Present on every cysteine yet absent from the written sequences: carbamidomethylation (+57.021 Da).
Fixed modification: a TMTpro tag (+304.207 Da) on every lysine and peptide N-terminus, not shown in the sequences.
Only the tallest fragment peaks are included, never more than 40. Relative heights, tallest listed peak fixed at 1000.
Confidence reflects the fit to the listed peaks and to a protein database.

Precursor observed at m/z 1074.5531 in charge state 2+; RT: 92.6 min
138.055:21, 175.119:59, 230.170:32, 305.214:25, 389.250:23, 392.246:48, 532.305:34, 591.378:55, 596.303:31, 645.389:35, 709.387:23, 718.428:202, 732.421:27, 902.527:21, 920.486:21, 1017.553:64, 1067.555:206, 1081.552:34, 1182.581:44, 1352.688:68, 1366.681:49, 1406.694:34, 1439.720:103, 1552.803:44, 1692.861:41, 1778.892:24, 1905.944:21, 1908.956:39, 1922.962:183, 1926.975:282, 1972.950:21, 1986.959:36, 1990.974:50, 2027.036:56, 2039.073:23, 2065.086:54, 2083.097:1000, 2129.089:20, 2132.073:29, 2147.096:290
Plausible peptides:
1) SGM[Oxidation]ISGLDFSDVMVTIR (confidence 99%)
Elemental formula: C86[13C]7H155N21[15N]2O30S2
Theoretical neutral mass: 2147.0927 Da
Error: -0.5 ppm
Explained intensity: 35%
Cleavages seen: 10 of 16
Annotation: 175.119 y1, 389.250 y3, 718.428 y6, 920.486 y8, 1067.555 y9, 1182.581 y10, 1352.688 y12, 1439.720 y13, 1552.803 y14, 392.246 b1, 596.303 b3, 709.387 b4, 1081.552 b8, 1692.861 y16-CH4SO, 532.305 b3-CH4SO, 645.389 b4-CH4SO, 732.421 b5-CH4SO, 902.527 b7-CH4SO, 1017.553 b8-CH4SO, 1366.681 b11-CH4SO, 305.214 tag ion

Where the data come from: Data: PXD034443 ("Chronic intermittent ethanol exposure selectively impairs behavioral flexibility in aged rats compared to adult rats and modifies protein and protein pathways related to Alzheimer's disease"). Biological source: Rattus norvegicus. Conditions of this sample: material: hippocampus; time: aged (70 weeks old at start); tmt mix: ethanol gavage and water gavage rats; fraction: 17. The digestion used trypsin. Acquisition was done on Q Exactive HF.